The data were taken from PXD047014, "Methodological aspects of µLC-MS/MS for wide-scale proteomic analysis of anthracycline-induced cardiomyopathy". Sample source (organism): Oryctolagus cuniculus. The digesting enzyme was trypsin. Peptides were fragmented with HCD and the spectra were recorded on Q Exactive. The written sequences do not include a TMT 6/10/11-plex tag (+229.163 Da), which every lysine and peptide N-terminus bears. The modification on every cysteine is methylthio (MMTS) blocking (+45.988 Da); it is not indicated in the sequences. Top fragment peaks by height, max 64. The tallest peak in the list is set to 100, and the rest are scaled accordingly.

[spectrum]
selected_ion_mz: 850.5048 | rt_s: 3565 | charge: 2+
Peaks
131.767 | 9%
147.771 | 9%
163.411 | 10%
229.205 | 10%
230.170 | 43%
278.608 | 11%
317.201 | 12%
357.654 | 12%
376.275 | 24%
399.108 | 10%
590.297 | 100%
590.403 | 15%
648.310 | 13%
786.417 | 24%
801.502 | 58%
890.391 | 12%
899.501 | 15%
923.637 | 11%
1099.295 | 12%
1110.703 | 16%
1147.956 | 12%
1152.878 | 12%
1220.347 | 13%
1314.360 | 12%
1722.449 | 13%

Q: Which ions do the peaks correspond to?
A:
y1: 376.275
y3: 590.403
y5: 801.502
y8: 1110.703
b1: 317.201
b4: 590.297
b6: 786.417
b7: 899.501
cleaved tag: 230.170

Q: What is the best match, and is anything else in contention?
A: SGTDPVIPNTLK
Match probability: 99%
Not ruled out: -

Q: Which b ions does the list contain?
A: b1, b4, b6 and b7.

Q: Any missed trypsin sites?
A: None.

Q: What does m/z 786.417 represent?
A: m/z 786.417 = b6; the first 6 residues (SGTDPV), charge 1+.

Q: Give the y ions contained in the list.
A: y1, y3, y5 and y8.